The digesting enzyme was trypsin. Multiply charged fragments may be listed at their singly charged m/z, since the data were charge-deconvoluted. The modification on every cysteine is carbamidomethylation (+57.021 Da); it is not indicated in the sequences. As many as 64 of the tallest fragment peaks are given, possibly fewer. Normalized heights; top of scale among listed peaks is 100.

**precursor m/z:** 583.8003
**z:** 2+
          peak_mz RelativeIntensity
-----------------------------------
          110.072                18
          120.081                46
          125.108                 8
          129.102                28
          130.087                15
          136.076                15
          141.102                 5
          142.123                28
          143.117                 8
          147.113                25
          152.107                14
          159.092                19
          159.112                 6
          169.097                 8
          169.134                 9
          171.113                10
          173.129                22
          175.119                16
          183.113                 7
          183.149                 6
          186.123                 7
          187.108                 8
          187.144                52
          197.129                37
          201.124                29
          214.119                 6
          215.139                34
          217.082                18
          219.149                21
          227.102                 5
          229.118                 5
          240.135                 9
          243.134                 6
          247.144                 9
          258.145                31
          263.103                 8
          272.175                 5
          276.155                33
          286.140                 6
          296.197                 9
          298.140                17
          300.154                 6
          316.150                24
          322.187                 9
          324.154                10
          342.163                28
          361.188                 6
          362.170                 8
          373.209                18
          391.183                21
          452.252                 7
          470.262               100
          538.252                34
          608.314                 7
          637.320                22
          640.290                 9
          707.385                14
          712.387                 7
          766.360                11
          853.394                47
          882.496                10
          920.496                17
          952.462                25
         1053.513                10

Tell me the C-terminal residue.
It is lysine (K).

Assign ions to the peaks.
120.081 -> immonium F | 129.102 -> y1-H2O | 130.087 -> y1-NH3 | 147.113 -> y1 | 159.112 -> int VS-CO | 169.097 -> int VS-H2O | 173.129 -> int TV-CO | 183.113 -> int TV-H2O | 187.108 -> int VS | 187.144 -> a2 | 197.129 -> b2-H2O | 201.124 -> int TV | 215.139 -> b2 | 217.082 -> int SE | 219.149 -> int VF-CO | 229.118 -> int EV | 247.144 -> int VF | 258.145 -> y2-H2O | 263.103 -> int FD | 276.155 -> y2 | 296.197 -> b3-H2O | 298.140 -> int VSE-H2O | 316.150 -> int VSE | 362.170 -> int VFD | 391.183 -> y3 | 538.252 -> y4 | 637.320 -> y5 | 766.360 -> y6 | 853.394 -> y7 | 952.462 -> y8 | 1053.513 -> y9

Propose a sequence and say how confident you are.
LTVSEVFDEK [very strong, 99%]

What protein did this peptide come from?
Serine/threonine-protein phosphatase (LOC118266839, A0A2H1VH62, Spodoptera frugiperda), residues 26 to 35; the same sequence is also encoded elsewhere (other genes: 1).